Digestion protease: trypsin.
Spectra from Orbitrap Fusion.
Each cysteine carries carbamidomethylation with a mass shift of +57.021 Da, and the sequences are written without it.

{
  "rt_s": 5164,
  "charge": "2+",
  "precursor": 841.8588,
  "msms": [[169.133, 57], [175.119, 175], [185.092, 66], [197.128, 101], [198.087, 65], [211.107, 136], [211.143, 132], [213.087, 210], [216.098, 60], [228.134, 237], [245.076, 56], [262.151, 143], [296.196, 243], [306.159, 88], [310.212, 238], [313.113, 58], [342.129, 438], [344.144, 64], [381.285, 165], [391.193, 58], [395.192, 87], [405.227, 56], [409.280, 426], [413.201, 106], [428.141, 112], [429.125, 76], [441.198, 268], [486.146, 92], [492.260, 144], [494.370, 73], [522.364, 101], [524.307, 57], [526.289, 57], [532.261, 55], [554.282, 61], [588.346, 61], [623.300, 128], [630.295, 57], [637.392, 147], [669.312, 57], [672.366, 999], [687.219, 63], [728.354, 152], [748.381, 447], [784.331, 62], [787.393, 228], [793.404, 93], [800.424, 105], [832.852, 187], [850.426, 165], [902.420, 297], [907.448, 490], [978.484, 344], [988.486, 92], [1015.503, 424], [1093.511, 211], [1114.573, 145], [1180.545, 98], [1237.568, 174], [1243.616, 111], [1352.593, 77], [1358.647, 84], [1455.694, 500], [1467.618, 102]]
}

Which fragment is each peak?
175.119 = y1; 198.087 = b2-H2O; 216.098 = b2; 228.134 = int. GGL; 306.159 = y2; 313.113 = b3-H2O; 405.227 = y3; 428.141 = b4-H2O; 429.125 = b4-NH3; 486.146 = b5-NH3; 492.260 = y4; 623.300 = y5; 687.219 = b7-H2O; 793.404 = y7; 832.852 = p-H2O(2+); 850.426 = y8; 907.448 = y9; 978.484 = y10; 1093.511 = y11; 1180.545 = y12; 1237.568 = y13; 1352.593 = y14; 1467.618 = y15

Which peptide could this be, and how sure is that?
  QSDDGSDAGGGLMSVMR, 99%